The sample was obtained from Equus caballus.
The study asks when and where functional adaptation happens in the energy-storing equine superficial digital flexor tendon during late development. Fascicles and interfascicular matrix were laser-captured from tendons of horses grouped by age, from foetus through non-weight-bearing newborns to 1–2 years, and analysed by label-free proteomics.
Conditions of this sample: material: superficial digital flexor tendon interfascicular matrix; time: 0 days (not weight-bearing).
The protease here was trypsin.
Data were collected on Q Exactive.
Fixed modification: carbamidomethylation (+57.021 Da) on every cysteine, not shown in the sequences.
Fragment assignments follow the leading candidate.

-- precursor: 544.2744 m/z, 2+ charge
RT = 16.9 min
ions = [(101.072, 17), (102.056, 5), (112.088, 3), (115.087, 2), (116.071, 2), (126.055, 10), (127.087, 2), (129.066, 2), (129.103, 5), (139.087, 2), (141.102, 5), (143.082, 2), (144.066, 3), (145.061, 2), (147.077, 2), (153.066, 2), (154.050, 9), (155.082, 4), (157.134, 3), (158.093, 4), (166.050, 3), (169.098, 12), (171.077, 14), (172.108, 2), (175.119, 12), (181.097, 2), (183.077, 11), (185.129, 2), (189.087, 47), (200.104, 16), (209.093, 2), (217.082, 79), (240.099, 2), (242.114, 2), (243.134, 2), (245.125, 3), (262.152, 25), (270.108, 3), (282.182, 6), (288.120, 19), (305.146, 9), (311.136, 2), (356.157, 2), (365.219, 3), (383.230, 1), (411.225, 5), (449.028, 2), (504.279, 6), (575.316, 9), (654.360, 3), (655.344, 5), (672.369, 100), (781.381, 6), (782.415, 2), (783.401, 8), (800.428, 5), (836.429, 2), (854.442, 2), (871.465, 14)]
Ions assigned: 672.37 y6+, 217.08 b2+, 189.09 a2+, 262.15 y2+, 288.12 b3+, 101.07 imm. Q, 200.10 internal-AQ, 871.47 y8+, 169.10 internal-PA, 175.12 y1+, 575.32 y5+, 783.40 y7-NH3+, 282.18 internal-PAL, 504.28 y4+, 102.06 imm. E, 655.34 y6-NH3+, 800.43 y7+, 141.10 internal-PA-CO, 411.23 internal-PALE, 158.09 y1-NH3+, 112.09 imm. R-NH3, 245.13 y2-NH3+, 654.36 y6-H2O+, 157.13 internal-AL-CO, 270.11 b3-H2O+, 854.44 y8-NH3+, 782.42 y7-H2O+, 185.13 internal-AL, 243.13 internal-LE, 172.11 internal-AQ-CO
Assignment: SEAQPALESR
Conf.: 0.99
Also possible: none
Molecular formula: C44H74N14O18 | Monoisotopic mass: 1086.5306 Da | Backbone bonds with an ion: 7 of 9 | Protein: Caveolae associated protein 3 (CAVIN3, F7DT73) | Observed mass: 1086.534 Da | Order not shown by the fragments: S1-E2, L7-E8